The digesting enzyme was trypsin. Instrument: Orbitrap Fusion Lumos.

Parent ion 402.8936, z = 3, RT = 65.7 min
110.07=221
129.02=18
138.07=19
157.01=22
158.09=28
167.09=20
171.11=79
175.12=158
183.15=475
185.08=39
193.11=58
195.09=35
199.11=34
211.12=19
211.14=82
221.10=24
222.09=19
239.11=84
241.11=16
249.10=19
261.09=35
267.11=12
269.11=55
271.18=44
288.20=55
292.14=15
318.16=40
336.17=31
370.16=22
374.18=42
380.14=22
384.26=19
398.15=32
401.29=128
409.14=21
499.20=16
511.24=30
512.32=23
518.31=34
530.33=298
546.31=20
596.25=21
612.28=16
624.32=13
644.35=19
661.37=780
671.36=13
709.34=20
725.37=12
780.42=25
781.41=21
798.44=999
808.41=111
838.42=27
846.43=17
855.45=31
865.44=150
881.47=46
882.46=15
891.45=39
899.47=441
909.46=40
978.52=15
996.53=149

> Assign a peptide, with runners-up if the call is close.
PLPTHMELLR
Estimated probability: 99%

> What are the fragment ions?
158.09: y1-NH3
171.11: internal PT-CO
175.12: y1
183.15: a2
199.11: internal PT
211.12: internal TH-CO
211.14: b2
221.10: internal TH-H2O
239.11: internal TH
241.11: internal HM-CO
261.09: internal ME
269.11: internal HM
271.18: y2-NH3
288.20: y2
318.16: internal PTH-H2O
336.17: internal PTH
370.16: internal THM
374.18: internal MEL
380.14: internal HME-H2O
384.26: y3-NH3
398.15: internal HME
401.29: y3
499.20: internal THME
511.24: internal HMEL
512.32: y4-H2O
518.31: a5
530.33: y4
546.31: b5
596.25: internal PTHME
644.35: y5-NH3
661.37: y5
709.34: internal PTHMEL
780.42: y6-H2O
781.41: y6-NH3
798.44: y6
881.47: y7-H2O
882.46: y7-NH3
899.47: y7
978.52: y8-H2O
996.53: y8

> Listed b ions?
b2 and b5.

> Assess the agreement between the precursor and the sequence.
The m/z calculates to 402.8936, so the error is -0.1 ppm.

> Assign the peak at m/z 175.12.
The ion at m/z 175.12 is y1, corresponding to the last residue (R), charge 1+.